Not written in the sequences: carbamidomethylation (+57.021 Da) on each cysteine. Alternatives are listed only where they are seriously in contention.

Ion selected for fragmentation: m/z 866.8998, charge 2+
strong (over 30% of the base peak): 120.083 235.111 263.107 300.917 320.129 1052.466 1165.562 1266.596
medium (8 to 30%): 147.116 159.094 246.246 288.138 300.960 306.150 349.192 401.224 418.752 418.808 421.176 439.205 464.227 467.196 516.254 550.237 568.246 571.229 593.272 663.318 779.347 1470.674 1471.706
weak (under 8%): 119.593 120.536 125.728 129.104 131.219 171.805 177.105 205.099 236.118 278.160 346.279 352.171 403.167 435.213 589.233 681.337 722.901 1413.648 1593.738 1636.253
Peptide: DFGFTLWSWEDAMK, 99%
Molecular formula: C82H109N17O23S
Error: +14.3 ppm
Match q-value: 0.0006
Ion assignments: 120.083 [imm(F)] | 129.104 [y1-H2O] | 147.116 [y1] | 159.094 [imm(W)] | 177.105 [internal-FG-CO] | 205.099 [internal-FG] | 235.111 [a2] | 263.107 [b2] | 278.160 [y2] | 288.138 [internal-GFT-H2O] | 306.150 [internal-GFT] | 320.129 [b3] | 349.192 [y3] | 352.171 [internal-FGF] | 401.224 [internal-TLW] | 403.167 [internal-SWE] | 439.205 [a4] | 464.227 [y4] | 467.196 [b4] | 550.237 [b5-H2O] | 568.246 [b5] | 593.272 [y5] | 663.318 [b6-H2O] | 681.337 [b6] | 779.347 [y6] | 1052.466 [y8] | 1165.562 [y9] | 1266.596 [y10] | 1413.648 [y11] | 1470.674 [y12]

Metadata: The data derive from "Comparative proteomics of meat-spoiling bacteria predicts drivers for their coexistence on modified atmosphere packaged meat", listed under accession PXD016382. Experimental condition: material: bacterial cells; medium: meat simulation medium; time: exponential growth phase. Protease: trypsin. Instrument and fragmentation method: Q Exactive HF-X, HCD.